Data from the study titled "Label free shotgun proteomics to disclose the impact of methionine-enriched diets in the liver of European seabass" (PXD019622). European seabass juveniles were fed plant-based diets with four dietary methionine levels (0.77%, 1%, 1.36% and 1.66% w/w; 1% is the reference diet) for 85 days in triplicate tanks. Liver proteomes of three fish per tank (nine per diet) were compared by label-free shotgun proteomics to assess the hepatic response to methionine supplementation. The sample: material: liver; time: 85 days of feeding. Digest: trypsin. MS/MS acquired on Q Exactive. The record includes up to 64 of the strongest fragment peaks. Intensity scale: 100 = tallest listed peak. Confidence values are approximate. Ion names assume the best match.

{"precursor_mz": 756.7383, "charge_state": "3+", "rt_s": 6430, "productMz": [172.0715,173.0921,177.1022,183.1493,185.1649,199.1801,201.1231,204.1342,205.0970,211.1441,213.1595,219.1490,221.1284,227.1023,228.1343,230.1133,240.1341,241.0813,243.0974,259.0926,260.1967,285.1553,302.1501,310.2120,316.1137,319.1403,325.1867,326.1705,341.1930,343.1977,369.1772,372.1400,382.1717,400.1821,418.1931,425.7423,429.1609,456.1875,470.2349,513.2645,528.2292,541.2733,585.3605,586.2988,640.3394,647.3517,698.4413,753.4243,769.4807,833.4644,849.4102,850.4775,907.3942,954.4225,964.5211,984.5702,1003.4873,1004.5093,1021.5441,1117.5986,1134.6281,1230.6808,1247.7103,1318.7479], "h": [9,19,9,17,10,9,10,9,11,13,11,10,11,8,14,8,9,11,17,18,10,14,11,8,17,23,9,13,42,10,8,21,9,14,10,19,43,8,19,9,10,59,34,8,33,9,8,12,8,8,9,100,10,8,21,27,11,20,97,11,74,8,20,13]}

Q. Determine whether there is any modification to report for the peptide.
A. No, nothing to report.

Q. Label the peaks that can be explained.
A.
172.0715: internal-GN
173.0921: b2
177.1022: internal-FG-CO
183.1493: internal-PL-CO
185.1649: internal-LV-CO
201.1231: internal-LS
204.1342: y2
205.0970: internal-FG
211.1441: internal-PL
213.1595: internal-LV
228.1343: internal-NL
230.1133: internal-SAA
285.1553: internal-GNL
302.1501: b3-H2O
310.2120: internal-PLV
319.1403: internal-FGN
325.1867: internal-NPL
341.1930: y3
343.1977: internal-SAAI
425.7423: y8^2
470.2349: y4
541.2733: y5
586.2988: b6-H2O
640.3394: y6
647.3517: internal-PLVAEH
753.4243: y7
850.4775: y8
964.5211: y9
1003.4873: b11-H2O
1004.5093: y10-NH3
1021.5441: y10
1117.5986: y11-NH3
1134.6281: y11
1230.6808: y12-NH3
1247.7103: y12
1318.7479: y13

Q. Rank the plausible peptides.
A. ATFGNLSTSAAILGNPLVAEHGK (0.99)

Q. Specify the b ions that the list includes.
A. b2.